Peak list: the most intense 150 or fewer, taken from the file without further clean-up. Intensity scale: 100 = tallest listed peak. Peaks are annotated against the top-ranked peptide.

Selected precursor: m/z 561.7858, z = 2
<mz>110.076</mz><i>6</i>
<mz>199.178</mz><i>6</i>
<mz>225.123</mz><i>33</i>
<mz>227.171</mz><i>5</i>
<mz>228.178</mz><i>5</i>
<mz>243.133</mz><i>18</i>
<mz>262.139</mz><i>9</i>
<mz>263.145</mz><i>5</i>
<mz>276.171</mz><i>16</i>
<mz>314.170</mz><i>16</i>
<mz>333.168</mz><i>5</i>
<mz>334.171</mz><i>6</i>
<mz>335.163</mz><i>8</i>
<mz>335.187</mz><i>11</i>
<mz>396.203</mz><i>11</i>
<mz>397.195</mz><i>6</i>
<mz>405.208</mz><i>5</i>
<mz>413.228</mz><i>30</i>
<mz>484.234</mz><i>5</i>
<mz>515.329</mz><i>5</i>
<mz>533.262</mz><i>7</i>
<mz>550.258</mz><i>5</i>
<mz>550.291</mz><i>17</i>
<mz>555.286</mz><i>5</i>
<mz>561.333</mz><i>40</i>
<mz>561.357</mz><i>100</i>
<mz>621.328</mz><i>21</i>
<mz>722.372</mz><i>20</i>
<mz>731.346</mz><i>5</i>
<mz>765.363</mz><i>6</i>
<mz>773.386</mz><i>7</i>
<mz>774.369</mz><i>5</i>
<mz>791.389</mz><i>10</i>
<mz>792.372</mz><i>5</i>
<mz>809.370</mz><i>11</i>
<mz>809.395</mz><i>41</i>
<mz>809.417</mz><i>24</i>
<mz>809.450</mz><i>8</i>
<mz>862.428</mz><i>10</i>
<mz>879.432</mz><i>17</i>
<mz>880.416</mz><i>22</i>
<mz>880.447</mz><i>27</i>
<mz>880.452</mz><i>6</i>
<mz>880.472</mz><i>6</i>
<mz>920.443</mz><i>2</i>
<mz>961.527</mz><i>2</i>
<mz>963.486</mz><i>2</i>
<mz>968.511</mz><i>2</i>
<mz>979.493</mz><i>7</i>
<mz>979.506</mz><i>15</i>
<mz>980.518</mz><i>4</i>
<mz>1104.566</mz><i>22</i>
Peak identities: 225.12 b2-H2O, 243.13 b2, 276.17 y2, 314.17 b3, 396.20 y3-NH3, 405.21 y7²⁺, 413.23 y3, 484.23 b5-H2O, 533.26 y4-NH3, 550.29 y4, 555.29 b6-H2O, 621.33 y5, 722.37 y6, 791.39 y7-H2O, 792.37 y7-NH3, 809.40 y7, 862.43 y8-H2O, 880.45 y8, 961.53 y9-H2O, 979.51 y9, 980.52 y9 13C
Match: [Acetyl]-TVASTAHHTR
Posterior probability: 0.99
Mods: acetylation on the N-terminus
Theoretical neutral mass: 1121.5578 Da
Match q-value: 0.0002

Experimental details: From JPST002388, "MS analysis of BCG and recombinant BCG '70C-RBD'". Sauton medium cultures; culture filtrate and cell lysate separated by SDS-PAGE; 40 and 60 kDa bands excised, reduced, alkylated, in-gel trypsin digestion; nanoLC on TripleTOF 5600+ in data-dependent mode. Conditions of this sample: organism: Mycobacterium bovis BCG; medium: Sauton medium; extract: SDS-PAGE gel band, in-gel trypsin digest. The proteins were cleaved with trypsin. MS instrument: TripleTOF 5600.